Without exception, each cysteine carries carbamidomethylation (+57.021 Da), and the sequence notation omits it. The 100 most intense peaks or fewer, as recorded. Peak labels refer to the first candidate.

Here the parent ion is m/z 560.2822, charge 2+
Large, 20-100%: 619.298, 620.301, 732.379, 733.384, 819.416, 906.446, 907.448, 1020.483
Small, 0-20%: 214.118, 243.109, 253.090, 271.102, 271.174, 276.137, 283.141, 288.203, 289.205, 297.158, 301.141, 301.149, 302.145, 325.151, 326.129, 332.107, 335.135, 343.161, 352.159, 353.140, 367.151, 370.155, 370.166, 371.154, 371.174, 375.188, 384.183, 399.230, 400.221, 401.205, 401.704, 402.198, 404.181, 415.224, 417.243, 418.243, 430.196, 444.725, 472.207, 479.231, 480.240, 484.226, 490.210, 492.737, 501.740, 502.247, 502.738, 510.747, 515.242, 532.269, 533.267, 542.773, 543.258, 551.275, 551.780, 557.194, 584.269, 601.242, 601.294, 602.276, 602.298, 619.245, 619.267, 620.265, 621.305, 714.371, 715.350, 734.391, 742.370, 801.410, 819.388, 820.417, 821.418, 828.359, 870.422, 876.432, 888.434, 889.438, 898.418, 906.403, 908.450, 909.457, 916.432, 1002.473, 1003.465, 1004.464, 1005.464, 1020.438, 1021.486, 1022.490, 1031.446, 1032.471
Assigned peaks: 214.118: b2, 271.174: y2-NH3, 283.141: b3-H2O, 288.203: y2, 289.205: y2 isotope, 301.149: b3, 332.107: internal-SDE, 370.166: b4-H2O, 371.154: b4-NH3, 375.188: internal-SSLS, 399.230: y3-H2O, 400.221: y3-NH3, 401.205: y7-H2O^2+, 401.704: y7-NH3^2+, 402.198: internal-NSSL, 417.243: y3, 418.243: y3 isotope, 444.725: y8-H2O^2+, 501.740: y9-H2O^2+, 510.747: y9^2+, 515.242: y4-NH3, 532.269: y4, 551.275: precursor-H2O^2+, 551.780: precursor-H2O^2+ isotope, 601.294: y5-H2O, 602.276: y5-NH3, 619.298: y5, 620.301: y5 isotope, 621.305: y5 2nd isotope, 714.371: y6-H2O, 715.350: y6-NH3, 732.379: y6, 733.384: y6 isotope, 734.391: y6 2nd isotope, 801.410: y7-H2O, 819.416: y7, 820.417: y7 isotope, 821.418: y7 2nd isotope, 888.434: y8-H2O, 889.438: y8-H2O isotope, 906.446: y8, 907.448: y8 isotope, 908.450: y8 2nd isotope, 909.457: y8 3rd isotope, 1002.473: y9-H2O, 1003.465: y9-NH3, 1004.464: y9-NH3 isotope, 1005.464: y9-NH3 2nd isotope, 1020.483: y9, 1021.486: y9 isotope, 1022.490: y9 2nd isotope
Match: VNSSLSDELR [confident]
Mods: none | Mass error: -6.2 ppm | Intensity explained: 82% | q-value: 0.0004 | Source protein: ARF GTPase-activating protein GIT1 (Git1, Q9Z272) | Position in protein: 455-464 | Species: Rattus norvegicus | Observed mass: 1118.550 Da | Order taken from the database: L9-R10

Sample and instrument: The sample was sourced from Rattus norvegicus. Conditions of this sample: material: primary oligodendrocyte culture cells; treatment: anti-PAK1 immunoprecipitation; time: 4 days in vitro; extract: PAK1 immunoprecipitate, in-gel trypsin digest. The proteins were cleaved with trypsin. Measured on timsTOF Pro.